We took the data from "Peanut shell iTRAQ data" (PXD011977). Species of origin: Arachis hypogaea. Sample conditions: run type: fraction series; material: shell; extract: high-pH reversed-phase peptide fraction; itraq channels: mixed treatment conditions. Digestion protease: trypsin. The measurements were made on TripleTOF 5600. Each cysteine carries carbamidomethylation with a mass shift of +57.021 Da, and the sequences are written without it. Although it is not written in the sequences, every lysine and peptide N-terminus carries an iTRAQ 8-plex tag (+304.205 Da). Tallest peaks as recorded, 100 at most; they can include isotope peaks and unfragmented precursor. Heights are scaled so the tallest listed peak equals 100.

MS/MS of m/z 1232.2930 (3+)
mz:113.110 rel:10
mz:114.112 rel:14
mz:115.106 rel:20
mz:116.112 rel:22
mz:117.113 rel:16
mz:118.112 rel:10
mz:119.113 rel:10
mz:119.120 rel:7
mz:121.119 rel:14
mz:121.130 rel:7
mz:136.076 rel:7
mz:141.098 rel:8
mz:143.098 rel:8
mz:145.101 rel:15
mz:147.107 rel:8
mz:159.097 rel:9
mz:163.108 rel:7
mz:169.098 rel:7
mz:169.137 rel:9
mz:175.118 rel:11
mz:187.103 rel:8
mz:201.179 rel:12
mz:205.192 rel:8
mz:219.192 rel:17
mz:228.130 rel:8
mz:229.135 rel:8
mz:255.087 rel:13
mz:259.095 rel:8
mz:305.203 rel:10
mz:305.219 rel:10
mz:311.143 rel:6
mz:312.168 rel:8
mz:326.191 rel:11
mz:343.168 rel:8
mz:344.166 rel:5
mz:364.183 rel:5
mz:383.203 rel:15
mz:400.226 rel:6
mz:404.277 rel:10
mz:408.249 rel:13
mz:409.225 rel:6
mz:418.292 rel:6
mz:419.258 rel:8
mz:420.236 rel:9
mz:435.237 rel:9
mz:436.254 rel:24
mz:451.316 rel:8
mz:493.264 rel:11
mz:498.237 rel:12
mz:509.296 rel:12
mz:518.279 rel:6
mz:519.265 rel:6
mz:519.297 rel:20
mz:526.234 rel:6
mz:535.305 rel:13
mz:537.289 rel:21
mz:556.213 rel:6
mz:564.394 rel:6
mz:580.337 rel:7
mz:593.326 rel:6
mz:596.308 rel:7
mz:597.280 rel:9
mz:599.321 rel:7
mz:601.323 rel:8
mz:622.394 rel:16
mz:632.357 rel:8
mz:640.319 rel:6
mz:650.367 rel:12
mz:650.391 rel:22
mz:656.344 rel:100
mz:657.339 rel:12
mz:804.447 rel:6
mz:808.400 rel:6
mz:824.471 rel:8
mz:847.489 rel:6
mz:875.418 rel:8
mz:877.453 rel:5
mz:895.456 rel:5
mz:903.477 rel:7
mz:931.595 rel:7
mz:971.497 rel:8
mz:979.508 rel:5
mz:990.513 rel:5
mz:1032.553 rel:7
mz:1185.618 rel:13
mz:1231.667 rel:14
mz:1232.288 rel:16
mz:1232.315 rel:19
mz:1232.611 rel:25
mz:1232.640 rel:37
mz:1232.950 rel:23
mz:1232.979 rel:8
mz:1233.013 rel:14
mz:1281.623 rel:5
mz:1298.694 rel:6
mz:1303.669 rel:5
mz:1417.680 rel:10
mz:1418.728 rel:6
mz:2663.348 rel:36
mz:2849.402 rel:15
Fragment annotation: 113.110 reporter | 114.112 reporter | 115.106 reporter | 116.112 reporter | 117.113 reporter | 118.112 reporter | 119.113 reporter | 119.120 reporter | 121.119 reporter | 136.076 imm Y | 175.118 y1 | 383.203 y4-17 | 400.226 y4 | 408.249 a1 | 436.254 b1 | 509.296 a2 | 519.297 b2-18 | 537.289 b2 | 599.321 y7 | 622.394 a3 | 650.391 b3 | 656.344 y8 | 971.497 y11 | 990.513 y20-17(2+) | 1032.553 b7 | 1185.618 y13 | 1298.694 y14 | 2663.348 y26 | 2849.402 y28
Match: MTLPVADYFSLVGRPDVACLTIVTDGGAAGPAR
P(correct): 0.90
Mods: only the fixed ones | Molecular formula: C156[13C]7H264N43[15N]O49S2 | Calculated mass: 3693.9165 Da | Matched intensity: 42% | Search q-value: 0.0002 | Precursor neutral mass: 3693.857 Da